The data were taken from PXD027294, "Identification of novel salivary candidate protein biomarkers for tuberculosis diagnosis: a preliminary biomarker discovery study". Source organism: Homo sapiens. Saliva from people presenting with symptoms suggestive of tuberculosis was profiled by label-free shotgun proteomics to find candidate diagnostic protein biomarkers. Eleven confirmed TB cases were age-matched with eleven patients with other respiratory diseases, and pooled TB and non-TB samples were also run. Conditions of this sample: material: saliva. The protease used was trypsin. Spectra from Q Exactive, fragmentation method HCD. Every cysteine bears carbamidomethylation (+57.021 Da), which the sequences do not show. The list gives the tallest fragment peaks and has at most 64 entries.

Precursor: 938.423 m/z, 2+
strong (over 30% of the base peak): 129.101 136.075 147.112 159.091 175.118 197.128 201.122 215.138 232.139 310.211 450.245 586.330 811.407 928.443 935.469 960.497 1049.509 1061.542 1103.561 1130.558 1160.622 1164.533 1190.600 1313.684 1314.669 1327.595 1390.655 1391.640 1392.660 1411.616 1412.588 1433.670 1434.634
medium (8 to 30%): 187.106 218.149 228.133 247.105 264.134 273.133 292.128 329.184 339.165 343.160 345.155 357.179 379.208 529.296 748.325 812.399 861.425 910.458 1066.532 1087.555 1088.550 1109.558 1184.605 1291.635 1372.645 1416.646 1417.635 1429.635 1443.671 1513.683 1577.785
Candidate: FTNWYDNGSNQVAFGR
Assignment confidence: 0.99
Formula: C84H114N24O26
Bond coverage: 9 of 15
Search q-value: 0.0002
Measured neutral mass: 1874.831 Da
Termini: one end was not made by the enzyme
Explained peaks: immonium Y 136.08; immonium W 159.09; y1 175.12; y2 232.14; b3-H2O 345.16; y3 379.21; y4 450.25; y8-NH3 861.43; y9 935.47; y10 1049.51; y11 1164.53; y12 1327.60; y13 1513.68